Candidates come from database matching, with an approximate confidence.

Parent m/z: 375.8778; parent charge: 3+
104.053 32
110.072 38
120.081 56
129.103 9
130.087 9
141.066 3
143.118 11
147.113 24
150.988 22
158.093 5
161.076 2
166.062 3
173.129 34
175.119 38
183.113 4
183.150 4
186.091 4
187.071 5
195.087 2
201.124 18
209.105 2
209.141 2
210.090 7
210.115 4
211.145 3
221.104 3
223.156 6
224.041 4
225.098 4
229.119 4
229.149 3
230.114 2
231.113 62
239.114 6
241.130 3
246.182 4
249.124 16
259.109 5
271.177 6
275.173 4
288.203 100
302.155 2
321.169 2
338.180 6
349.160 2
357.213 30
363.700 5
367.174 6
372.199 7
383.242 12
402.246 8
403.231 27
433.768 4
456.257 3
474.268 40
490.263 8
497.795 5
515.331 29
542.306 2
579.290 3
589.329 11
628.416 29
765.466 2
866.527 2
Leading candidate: MGATHIINIR
Est. probability: 99%
Modified residues: none | Molecular formula: C48H84N16O13S | Share of listed intensity explained: 39% | Protein match: Sorbitol dehydrogenase (gutB, Q06004) | Organism: Bacillus subtilis | Measured neutral mass: 1124.612 Da
Fragment annotation: M immonium at 104.05, H immonium at 110.07, y1-17 at 158.09, a2 at 161.08, y1 at 175.12, internal GAT at 230.11, y2-17 at 271.18, y2 at 288.20, internal GATH at 367.17, y6(2+) at 383.24, y3 at 402.25, y7(2+) at 433.77, y9(2+) at 497.80, y4 at 515.33, y5 at 628.42, y6 at 765.47, y7 at 866.53

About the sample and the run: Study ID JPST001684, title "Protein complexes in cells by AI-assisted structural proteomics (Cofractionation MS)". The biological material was derived from Bacillus subtilis subsp. subtilis str. 168. Proteins were proteolysed with trypsin. MS/MS acquired on Q Exactive.